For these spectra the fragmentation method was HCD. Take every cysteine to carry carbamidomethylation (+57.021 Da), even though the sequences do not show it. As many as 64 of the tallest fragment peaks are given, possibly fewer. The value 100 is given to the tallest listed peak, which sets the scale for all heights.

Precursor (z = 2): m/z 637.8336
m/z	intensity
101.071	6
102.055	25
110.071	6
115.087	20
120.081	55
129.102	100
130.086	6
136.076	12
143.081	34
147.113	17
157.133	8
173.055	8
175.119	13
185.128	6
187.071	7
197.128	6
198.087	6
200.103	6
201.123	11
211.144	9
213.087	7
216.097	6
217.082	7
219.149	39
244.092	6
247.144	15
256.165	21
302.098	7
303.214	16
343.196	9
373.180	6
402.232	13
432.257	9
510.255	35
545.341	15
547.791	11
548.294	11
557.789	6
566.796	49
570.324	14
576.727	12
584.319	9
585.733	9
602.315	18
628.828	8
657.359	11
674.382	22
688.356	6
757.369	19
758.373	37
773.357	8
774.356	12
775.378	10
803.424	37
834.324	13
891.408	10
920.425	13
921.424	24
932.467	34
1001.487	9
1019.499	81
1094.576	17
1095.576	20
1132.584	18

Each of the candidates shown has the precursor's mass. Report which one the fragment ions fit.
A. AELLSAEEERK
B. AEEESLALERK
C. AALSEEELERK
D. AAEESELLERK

Candidate C: AALSEEELERK. b and y ions matched: 4 for A, 5 for B, 15 for C and 8 for D.

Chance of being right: 0.99
Fragment matches: imm. E 102.055, a2 115.087, y1-H2O 129.102, y1-NH3 130.086, b2 143.081, y1 147.113, int(AL-CO) 157.133, int(AL) 185.128, int(LS) 201.123, int(SE) 217.082, b3 256.165, y2 303.214, b4 343.196, y3 432.257, y8²⁺ 510.255, y4 545.341, y9-H2O²⁺ 557.789, y9²⁺ 566.796, y10²⁺ 602.315, prec-H2O²⁺ 628.828, y5-NH3 657.359, y5 674.382, y6 803.424, y7 932.467, y8-H2O 1001.487, y8 1019.499, y9 1132.584